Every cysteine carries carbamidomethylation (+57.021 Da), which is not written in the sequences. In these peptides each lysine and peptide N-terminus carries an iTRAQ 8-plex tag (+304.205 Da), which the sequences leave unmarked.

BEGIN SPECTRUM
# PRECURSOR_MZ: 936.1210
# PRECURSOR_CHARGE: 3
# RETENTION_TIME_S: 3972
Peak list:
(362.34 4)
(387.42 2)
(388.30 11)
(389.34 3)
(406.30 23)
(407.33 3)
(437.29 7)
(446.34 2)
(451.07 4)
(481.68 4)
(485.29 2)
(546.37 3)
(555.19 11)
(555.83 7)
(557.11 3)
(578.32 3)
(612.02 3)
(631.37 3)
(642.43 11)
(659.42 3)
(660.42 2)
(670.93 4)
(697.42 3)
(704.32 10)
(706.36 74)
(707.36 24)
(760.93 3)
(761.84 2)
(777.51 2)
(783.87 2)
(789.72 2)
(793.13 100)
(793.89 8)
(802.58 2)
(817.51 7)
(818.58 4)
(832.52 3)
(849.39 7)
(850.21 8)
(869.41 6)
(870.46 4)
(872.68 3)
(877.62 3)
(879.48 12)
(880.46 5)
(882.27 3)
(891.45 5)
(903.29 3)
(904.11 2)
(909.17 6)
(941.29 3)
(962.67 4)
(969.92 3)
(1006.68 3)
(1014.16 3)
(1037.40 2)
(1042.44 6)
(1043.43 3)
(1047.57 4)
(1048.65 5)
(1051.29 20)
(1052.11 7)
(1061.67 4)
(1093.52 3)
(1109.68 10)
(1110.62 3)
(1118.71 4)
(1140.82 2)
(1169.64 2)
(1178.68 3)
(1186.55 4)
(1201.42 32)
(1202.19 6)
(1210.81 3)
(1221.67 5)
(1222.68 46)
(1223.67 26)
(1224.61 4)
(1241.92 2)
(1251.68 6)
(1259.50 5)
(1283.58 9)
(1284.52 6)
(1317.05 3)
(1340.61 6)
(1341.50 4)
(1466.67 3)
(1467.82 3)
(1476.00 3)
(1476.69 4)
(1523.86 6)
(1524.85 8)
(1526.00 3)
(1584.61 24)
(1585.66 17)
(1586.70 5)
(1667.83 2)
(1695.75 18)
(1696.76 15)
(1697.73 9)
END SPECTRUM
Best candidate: TPPPPPAM[Oxidation]IPM[Oxidation]GPPYGYPGDFDR
How sure: 0.99
Mods: oxidation on M8 and oxidation on M11 | Formula: C122[13C]7H188N29[15N]O36S2 | Intensity explained: 60% | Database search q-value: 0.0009 | Source protein: Lipolysis-stimulated lipoprotein receptor (Lsr, Q9WU74) | Location: 283-305 | Neutral mass: 2805.341 Da | Stretches of unproven order: P10-M11, P14-G16, P18-D20, F21-R23
Assigned peaks: [(793.13, "y14++"), (706.36, "y6"), (1222.68, "b9"), (1201.42, "y22++"), (1223.67, "b9 13C"), (707.36, "y6 13C"), (1584.61, "y14"), (406.30, "b1"), (1051.29, "b17++"), (1585.66, "y14 13C"), (642.43, "y11++"), (1109.68, "b8"), (1283.58, "y11"), (849.39, "y15++"), (437.29, "y3"), (1340.61, "y12"), (1523.86, "b12"), (869.41, "y7"), (1284.52, "y11 13C"), (891.45, "b6"), (962.67, "b7"), (1341.50, "y12 13C"), (1186.55, "y10"), (870.46, "y7 13C"), (670.93, "y12++"), (1110.62, "b8 13C"), (407.33, "b1 13C"), (697.42, "b4"), (485.29, "b2-H2O")]

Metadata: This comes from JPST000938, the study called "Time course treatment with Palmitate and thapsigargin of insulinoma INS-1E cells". Taxon: Rattus rattus. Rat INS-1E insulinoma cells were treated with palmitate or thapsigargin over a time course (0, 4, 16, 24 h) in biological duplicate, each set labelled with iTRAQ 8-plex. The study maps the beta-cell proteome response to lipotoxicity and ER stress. Proteolysis: trypsin. Precursors were fragmented using CID; instrument: LTQ Orbitrap Velos. MS2 resolution: low (0.5 m/z tolerance).